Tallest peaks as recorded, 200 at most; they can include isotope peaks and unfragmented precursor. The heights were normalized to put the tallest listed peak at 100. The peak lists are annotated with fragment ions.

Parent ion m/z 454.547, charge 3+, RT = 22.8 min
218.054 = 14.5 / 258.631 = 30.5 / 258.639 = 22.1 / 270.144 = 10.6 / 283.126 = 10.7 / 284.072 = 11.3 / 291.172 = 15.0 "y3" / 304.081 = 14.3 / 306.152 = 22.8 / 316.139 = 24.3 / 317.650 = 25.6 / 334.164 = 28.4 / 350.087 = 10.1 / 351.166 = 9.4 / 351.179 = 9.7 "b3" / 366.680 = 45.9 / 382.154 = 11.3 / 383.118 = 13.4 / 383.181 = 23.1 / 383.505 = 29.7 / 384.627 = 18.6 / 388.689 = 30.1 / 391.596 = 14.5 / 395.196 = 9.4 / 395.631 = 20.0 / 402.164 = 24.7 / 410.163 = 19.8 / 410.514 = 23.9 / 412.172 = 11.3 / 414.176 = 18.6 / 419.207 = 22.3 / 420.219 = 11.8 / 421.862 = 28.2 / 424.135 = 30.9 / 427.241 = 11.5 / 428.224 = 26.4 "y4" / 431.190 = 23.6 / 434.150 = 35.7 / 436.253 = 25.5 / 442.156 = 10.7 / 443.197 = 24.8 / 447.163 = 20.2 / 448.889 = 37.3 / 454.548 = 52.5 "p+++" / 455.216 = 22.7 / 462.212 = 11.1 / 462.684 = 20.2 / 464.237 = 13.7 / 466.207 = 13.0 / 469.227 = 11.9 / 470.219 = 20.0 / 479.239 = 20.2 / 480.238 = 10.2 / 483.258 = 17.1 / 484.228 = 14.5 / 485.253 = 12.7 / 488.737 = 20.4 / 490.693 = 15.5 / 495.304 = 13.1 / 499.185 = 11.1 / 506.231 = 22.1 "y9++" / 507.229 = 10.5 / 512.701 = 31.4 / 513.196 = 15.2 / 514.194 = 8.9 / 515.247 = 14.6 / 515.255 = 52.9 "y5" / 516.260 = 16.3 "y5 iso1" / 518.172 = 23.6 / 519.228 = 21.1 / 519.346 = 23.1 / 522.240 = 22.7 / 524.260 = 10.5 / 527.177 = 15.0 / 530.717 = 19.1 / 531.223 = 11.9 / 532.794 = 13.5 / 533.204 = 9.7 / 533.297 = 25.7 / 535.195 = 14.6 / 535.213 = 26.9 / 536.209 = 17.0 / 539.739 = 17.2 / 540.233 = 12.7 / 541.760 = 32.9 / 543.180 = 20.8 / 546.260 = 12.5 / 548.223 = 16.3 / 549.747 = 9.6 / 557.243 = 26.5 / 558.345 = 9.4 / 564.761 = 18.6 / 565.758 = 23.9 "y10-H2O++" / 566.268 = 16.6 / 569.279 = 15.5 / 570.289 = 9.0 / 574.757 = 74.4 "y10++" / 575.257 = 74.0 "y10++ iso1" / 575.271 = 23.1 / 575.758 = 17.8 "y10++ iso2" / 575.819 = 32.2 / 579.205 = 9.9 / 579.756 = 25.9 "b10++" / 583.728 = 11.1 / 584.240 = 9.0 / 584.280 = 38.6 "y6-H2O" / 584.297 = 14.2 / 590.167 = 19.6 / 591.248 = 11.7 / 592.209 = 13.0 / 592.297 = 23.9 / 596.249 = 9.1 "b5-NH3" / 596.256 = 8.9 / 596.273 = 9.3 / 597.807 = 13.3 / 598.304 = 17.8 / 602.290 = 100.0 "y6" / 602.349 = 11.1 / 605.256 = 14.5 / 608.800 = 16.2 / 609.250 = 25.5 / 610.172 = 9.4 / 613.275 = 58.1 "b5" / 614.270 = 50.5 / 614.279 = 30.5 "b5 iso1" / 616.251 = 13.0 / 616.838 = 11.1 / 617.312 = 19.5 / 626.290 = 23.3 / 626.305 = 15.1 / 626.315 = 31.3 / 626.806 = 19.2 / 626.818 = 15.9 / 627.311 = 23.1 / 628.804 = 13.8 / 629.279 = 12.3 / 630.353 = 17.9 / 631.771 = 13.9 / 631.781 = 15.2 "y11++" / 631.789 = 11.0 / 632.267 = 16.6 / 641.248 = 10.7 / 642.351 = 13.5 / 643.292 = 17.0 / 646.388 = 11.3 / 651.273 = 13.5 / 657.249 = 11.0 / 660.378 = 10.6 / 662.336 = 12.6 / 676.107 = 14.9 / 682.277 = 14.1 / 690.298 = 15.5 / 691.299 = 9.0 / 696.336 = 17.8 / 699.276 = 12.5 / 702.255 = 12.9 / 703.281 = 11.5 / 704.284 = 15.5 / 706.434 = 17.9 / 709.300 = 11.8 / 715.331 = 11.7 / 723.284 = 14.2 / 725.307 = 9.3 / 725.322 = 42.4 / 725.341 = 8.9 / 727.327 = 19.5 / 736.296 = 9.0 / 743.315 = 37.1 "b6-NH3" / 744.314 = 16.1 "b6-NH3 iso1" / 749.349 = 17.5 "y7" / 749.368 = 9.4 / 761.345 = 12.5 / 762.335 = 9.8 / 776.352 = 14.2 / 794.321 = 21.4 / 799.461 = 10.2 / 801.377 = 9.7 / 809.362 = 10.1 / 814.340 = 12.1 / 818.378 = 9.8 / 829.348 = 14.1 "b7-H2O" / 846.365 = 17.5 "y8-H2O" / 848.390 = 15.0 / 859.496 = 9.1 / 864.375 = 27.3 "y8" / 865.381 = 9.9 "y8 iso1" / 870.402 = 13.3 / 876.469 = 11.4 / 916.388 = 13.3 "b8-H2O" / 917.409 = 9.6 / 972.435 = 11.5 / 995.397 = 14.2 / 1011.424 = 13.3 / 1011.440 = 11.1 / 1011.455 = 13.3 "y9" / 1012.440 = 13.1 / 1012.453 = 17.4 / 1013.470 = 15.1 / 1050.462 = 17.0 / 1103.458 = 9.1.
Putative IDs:
1. VNHFDFSSHSGK (secure, 99%)
Chemical formula: C60H84N18O19 | Calculated monoisotopic mass: 1360.6160 Da | Backbone bonds with an ion: 10 of 11 | Neutral mass: 1360.619 Da

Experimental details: Biological source: Candidatus Lokiarchaeum ossiferum. Conditions of this sample: material: formaldehyde-crosslinked cell lysate; treatment: IgG beads (control); extract: immunoprecipitation, on-bead digest. The peptides result from digestion with trypsin. These spectra were measured on timsTOF HT.